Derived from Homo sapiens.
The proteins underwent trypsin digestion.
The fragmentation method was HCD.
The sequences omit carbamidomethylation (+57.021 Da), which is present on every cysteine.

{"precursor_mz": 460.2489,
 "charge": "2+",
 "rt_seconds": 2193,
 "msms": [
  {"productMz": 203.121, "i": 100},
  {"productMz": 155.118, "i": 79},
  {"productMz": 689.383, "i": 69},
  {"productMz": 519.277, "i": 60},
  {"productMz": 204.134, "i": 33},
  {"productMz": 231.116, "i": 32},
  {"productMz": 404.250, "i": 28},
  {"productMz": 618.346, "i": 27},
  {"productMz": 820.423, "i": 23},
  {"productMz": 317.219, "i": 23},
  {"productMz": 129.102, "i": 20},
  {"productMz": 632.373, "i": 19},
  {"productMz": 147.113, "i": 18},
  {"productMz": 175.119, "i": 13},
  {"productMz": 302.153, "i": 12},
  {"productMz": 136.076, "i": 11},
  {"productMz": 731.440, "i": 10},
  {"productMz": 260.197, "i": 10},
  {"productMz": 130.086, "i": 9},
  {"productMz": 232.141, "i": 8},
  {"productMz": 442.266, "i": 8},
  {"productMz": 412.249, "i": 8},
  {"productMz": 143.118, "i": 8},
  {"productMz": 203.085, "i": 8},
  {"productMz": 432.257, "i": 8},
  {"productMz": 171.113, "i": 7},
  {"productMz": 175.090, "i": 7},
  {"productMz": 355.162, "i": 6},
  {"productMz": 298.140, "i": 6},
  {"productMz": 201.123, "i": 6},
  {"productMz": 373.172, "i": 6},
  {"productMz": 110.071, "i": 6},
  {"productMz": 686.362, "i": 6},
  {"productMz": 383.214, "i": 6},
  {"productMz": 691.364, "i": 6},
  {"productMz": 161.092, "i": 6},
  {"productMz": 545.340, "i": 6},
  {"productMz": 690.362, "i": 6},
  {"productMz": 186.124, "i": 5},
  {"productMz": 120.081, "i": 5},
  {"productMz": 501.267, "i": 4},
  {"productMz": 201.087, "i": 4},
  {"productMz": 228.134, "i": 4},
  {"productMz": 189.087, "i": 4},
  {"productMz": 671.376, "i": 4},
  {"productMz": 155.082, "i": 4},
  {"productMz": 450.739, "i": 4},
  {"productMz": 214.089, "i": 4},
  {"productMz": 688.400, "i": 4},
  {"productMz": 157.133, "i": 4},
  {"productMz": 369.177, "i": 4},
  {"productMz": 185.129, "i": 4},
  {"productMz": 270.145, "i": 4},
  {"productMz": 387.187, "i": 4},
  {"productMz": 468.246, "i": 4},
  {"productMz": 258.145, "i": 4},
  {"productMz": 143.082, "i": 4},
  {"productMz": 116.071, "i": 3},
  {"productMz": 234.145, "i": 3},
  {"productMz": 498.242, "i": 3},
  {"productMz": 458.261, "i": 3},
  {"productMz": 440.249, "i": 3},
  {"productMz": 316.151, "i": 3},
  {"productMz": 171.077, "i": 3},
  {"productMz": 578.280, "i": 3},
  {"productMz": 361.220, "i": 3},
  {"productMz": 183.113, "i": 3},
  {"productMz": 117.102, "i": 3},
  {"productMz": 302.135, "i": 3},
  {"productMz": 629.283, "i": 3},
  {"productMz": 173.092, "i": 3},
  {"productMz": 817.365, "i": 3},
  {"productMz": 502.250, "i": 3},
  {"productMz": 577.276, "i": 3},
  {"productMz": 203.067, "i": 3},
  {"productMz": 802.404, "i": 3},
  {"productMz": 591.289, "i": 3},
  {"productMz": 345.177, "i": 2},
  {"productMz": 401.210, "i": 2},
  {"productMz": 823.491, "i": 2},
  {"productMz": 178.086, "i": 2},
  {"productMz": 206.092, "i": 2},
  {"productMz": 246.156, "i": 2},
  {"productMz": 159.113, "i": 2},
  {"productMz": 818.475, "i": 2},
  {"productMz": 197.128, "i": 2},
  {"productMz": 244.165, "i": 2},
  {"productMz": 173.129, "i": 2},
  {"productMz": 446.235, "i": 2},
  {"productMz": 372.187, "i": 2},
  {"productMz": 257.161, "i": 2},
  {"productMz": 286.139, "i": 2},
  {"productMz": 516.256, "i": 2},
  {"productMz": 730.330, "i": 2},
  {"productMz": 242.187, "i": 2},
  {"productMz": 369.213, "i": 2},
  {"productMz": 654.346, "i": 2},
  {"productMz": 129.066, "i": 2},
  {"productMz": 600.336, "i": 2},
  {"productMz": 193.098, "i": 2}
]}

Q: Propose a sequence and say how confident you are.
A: VMAVN(+0.98)SIGK
Confidence: 99%

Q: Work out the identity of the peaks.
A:
- 147.113: y(1)
- 204.134: y(2)
- 317.219: y(3)
- 404.250: y(4)
- 519.277: y(5)
- 618.346: y(6)
- 689.383: y(7)
- 820.423: y(8)
- 231.116: b(2)
- 302.153: b(3)
- 129.102: y(1)-H2O
- 130.086: y(1)-NH3
- 186.124: y(2)-H2O
- 501.267: y(5)-H2O
- 502.250: y(5)-NH3
- 600.336: y(6)-H2O
- 671.376: y(7)-H2O
- 383.214: b(4)-H2O
- 498.242: b(5)-H2O
- 203.121: a(2)
- 143.118: int AV-CO
- 171.113: int AV
- 173.129: int SI-CO
- 175.090: int MA-CO
- 183.113: int SI-H2O
- 201.123: int SI
- 203.067: int N(+0.98)S
- 203.085: int MA
- 258.145: int SIG
- 286.139: int AVN(+0.98)
- 298.140: int N(+0.98)SI-H2O
- 302.135: int VN(+0.98)S
- 316.151: int N(+0.98)SI
- 373.172: int AVN(+0.98)S

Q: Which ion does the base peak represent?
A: m/z 203.121 represents a(2), namely the first 2 residues (VM), charge 1+, minus CO.

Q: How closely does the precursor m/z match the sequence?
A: The calculated m/z is 460.2495, so the error is -1.3 ppm.

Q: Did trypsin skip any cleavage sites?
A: There are none.

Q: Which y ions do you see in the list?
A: y1, y2, y3, y4, y5, y6, y7 and y8.